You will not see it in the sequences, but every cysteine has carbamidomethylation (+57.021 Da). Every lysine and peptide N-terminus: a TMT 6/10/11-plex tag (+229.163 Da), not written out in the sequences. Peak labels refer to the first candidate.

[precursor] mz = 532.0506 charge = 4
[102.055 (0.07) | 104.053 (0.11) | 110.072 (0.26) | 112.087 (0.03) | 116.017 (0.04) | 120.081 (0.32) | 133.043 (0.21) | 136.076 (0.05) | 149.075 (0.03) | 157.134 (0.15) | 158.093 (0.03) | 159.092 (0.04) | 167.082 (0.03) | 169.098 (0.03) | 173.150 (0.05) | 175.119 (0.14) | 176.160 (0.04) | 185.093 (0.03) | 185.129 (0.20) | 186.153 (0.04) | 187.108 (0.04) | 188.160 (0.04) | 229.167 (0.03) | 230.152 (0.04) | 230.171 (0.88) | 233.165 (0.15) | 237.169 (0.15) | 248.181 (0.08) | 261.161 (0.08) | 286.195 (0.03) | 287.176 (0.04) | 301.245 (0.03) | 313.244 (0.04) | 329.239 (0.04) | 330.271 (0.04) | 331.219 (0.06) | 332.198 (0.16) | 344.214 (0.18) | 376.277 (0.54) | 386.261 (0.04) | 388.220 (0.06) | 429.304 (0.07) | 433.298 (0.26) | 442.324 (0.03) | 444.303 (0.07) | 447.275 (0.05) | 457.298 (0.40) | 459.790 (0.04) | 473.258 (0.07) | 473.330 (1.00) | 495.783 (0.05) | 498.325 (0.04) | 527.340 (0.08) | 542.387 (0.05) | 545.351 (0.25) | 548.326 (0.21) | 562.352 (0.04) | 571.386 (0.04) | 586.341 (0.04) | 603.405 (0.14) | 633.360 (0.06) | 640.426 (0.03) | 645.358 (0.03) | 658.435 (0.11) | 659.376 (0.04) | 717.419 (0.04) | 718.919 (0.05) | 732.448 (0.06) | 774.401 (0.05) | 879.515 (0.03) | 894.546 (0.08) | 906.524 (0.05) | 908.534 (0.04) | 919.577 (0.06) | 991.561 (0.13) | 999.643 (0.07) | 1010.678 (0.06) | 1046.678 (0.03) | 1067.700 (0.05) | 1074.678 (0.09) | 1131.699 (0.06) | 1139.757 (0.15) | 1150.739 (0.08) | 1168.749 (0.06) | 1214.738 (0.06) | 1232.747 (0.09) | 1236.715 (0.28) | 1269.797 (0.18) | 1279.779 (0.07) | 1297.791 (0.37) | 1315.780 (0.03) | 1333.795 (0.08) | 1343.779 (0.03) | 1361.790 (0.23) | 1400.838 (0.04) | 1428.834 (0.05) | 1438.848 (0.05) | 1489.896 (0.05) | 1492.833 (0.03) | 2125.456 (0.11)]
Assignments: 473.330 [y2] | 230.171 [whole tag] | 376.277 [y1] | 457.298 [b2] | 1297.791 [b8-CH4SO] | 1361.790 [b8] | 133.043 [imm C(cam)] | 344.214 [b1] | 237.169 [y2++] | 104.053 [imm M] | 1232.747 [b7] | 1074.678 [b5] | 1333.795 [a8] | 429.304 [a2] | 102.055 [imm E] | 1168.749 [b7-CH4SO] | 1010.678 [b5-CH4SO] | 633.360 [y3] | 1214.738 [b7-H2O] | 1131.699 [b6] | 1067.700 [b6-CH4SO] | 1428.834 [b9-CH4SO] | 542.387 [a3] | 717.419 [b4] | 1492.833 [b9] | 1046.678 [a5] | 1343.779 [b8-H2O]
Peptide: NLIM[Oxidation]KGTEMCPK, probability 99%
Mods: oxidation on M4
Molecular formula: C83[13C]12H164N19[15N]3O25S3
Error: +0.9 ppm
Share of listed intensity explained: 46%
Source protein: Pre-mRNA-processing factor 6 (PRPF6, O94906)
Position in protein: 330-341
Taxon: Homo sapiens

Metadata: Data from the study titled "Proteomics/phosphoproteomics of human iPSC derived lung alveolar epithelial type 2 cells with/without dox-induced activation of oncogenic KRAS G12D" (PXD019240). Sample organism: Homo sapiens. Sample details: strain: iPSC line with NKX2-1 GFP and SFTPC tdTomato reporters; material: iPSC-derived alveolar epithelial type 2 cells; genotype: doxycycline-inducible KRAS G12D in AAVS1; extract: whole proteome; tmt mix: doxycycline vs vehicle. The peptides result from digestion with trypsin. Acquisition instrument: Q Exactive HF-X. Fragments with a clear isotope pattern were recalculated as singly charged ions.